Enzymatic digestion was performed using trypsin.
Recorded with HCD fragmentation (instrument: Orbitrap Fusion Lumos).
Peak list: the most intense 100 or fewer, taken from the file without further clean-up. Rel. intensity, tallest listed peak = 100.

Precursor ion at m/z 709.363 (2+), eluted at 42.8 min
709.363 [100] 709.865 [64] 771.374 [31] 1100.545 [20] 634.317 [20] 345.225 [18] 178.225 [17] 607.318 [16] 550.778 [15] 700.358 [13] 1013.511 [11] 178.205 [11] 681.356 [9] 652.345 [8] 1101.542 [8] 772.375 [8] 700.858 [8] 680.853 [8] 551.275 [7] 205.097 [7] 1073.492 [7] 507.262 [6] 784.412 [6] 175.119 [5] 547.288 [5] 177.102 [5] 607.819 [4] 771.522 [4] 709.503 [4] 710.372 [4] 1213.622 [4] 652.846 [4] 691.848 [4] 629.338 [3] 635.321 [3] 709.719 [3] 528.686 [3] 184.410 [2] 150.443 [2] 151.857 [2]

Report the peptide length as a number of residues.
A total of 12 residues.

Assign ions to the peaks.
175.119 (y1 +R), 345.225 (y3 +GL), 547.288 (y5 +SD), 634.317 (y6 +S), 771.374 (y7 +H), 1013.511 (y8 +K(gg)), 507.262 (y8 2+), 1100.545 (y9 +S), 550.778 (y9 2+), 1213.622 (y10 +L), 607.318 (y10 2+), 680.853 (y11 2+ +F), 205.097 (b2 +GF), 784.412 (b6), 1073.492 (b9 +SSD), 629.338 (b5-H2O), 177.102 (a2), 700.358 (prec-H2O 2+), 709.363 (prec 2+), 551.275 (y9 2+ isotope), 607.819 (y10 2+ isotope), 635.321 (y6 isotope), 681.356 (y11 2+ isotope), 700.858 (prec-H2O 2+ isotope), 709.865 (prec 2+ isotope), 710.372 (prec 2+ 2nd isotope), 772.375 (y7 isotope), 1101.542 (y9 isotope)

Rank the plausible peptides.
GFLSK(gg)HSSDGLR
Estimated probability: 0.99